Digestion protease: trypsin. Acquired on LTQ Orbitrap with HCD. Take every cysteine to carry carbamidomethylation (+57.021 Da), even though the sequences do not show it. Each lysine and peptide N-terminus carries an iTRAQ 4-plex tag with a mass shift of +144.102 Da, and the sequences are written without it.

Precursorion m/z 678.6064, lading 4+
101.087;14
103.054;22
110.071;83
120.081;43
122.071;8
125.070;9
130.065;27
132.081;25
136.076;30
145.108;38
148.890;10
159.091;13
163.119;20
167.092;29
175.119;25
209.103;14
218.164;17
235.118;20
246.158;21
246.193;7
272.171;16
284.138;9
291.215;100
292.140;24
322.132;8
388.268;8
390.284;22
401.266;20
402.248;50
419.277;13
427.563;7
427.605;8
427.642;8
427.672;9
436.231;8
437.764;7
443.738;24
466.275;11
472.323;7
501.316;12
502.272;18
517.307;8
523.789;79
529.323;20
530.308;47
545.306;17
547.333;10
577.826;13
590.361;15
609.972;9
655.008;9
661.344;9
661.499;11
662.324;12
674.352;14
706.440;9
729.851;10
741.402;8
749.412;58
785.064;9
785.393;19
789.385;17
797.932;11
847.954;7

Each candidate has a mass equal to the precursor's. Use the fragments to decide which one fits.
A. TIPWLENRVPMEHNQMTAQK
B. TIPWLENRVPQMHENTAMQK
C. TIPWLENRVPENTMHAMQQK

C, TIPWLENRVPENTMHAMQQK.

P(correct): 0.99
Ion assignments: 291.215 (y(1)), 419.277 (y(2)), 547.333 (y(3)), 749.412 (y(5)), 443.738 (y(6)(2+)), 729.851 (y(11)(2+)), 609.972 (y(14)(3+)), 785.064 (y(18)(3+)), 246.158 (b(1)), 577.826 (b(8)(2+)), 847.954 (b(13)(2+)), 655.008 (b(15)(3+)), 401.266 (y(2)-18), 402.248 (y(2)-17), 529.323 (y(3)-18), 530.308 (y(3)-17), 661.344 (y(4)-17), 218.164 (a(1)), 674.352 (parent-17(4+)), 110.071 (immonium H), 159.091 (immonium W), 145.108 (intact tag), 785.393 (y(18)(3+) 13C)